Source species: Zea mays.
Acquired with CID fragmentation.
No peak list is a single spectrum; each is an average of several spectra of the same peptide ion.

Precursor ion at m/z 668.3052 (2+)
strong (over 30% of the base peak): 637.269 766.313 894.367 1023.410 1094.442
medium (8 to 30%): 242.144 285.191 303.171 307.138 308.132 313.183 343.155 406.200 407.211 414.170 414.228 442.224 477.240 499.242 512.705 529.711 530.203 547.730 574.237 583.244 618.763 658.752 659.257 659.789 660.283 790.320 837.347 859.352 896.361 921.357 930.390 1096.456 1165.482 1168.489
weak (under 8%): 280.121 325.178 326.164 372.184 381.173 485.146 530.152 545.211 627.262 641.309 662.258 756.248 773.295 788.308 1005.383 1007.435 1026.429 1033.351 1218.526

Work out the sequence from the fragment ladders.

The precursor m/z of 668.3052 at charge 2+ translates to a neutral mass of 1334.596 Da.

y series, C-terminal end first, starting from the mass of water plus a proton (19.018):
y(n) 307.138: +288.120 = an unresolved gap
y(n) 406.200: +99.062 = V
y(n) 477.240: +71.040 = A
y(n) 637.269: +160.029 = a gap that may be C + G (this step gives no order)
y(n) 766.313: +129.044 = E
y(n) 837.347: +71.034 = A
y(n) 894.367: +57.020 = G
y(n) 1023.410: +129.043 = E
y(n) 1094.442: +71.032 = A
y(n) 1165.482: +71.040 = A
Between the last y ion and the whole peptide (MH+): 170.12 = a gap that may be A + V, or G + L/I (this step gives no order)

b series from the N-terminal end, starting value H+ (1.007):
b(n) 242.144: +241.137 = a gap that may be L/I + Q (this step gives no order)
b(n) 313.183: +71.039 = A
b(n) 442.224: +129.041 = E
b(n) 499.242: +57.018 = G
b(n) 859.352: +360.110 = an unresolved gap
b(n) 930.390: +71.038 = A
From the end of the b ladder to the whole peptide (MH+, less water): 387.20 = an unresolved gap

These steps get as far as [170.12 Da]AAEGAE[160.029 Da]AV[288.120 Da], leaving the gaps open.

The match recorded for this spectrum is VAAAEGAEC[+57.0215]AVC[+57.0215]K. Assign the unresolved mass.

VA accounts for the 170.12 gap (calc. 170.106).
C[+57.0215] accounts for the 160.029 gap (calc. 160.031).
C[+57.0215]K accounts for the 288.120 gap (calc. 288.126).
Total: 1334.596 Da calculated, 1334.596 Da from the precursor.

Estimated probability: 99%
Assigned peaks:
- y8, 894.367
- y9, 1023.410
- y6, 766.313
- y5, 637.269
- y10, 1094.442
- y7, 837.347
- y11, 1165.482
- y11(2+), 583.244
- y2, 307.138
- b5, 442.224
- y12(2+), 618.763
- b4, 313.183
- y11-H2O(2+), 574.237
- b10, 930.390
- y3, 406.200
- b3, 242.144
- b6, 499.242
- b9, 859.352
- a4, 285.191
- y4, 477.240
- y10(2+), 547.730
- int(AAAE), 343.155
- p-NH3(2+) iso1, 660.283
- p-NH3(2+), 659.789
- a5, 414.228
- y9-H2O, 1005.383
- y12-H2O, 1218.526